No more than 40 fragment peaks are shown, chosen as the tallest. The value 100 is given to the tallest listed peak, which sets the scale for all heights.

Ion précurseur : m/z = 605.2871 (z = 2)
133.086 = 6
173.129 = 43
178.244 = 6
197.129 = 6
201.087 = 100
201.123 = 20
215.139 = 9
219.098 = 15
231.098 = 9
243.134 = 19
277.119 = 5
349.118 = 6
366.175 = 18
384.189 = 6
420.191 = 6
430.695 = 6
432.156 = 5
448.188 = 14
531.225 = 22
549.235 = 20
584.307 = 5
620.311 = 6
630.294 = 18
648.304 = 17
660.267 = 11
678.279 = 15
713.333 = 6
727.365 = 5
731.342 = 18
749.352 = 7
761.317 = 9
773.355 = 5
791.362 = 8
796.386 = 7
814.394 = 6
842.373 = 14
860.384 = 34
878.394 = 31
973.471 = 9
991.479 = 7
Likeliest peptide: TVGSGM[Oxidation]VTEIEA
Certainty: confident
Other candidates: none in contention
PTMs: oxidation on M6
Monoisotopic mass: 1208.5595 Da
Error: +0.1 ppm
Matched intensity: 74%
Cleavages seen: 6 of 11
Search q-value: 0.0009
From protein: Elongation factor Tu (tuf, P64030)
Position in protein: 387-398
Organism: Streptococcus pneumoniae
Order taken from the database: T1-V2, G3-M6, E11-A12
What each peak is:
* 173.129 = a2
* 201.087 = y2-H2O
* 201.123 = b2
* 215.139 = int. EI-CO
* 219.098 = y2
* 231.098 = int. TE
* 243.134 = int. EI
* 349.118 = int. GSGM[Oxidation]
* 384.189 = b5-H2O
* 531.225 = b6-H2O
* 549.235 = b6
* 584.307 = b7-CH4SO
* 620.311 = a7
* 630.294 = b7-H2O
* 648.304 = b7
* 731.342 = b8-H2O
* 749.352 = b8
* 814.394 = b9-CH4SO
* 860.384 = b9-H2O
* 878.394 = b9
* 973.471 = b10-H2O
* 991.479 = b10

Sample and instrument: The sample was sourced from Streptococcus pneumoniae. The proteins had been digested by trypsin.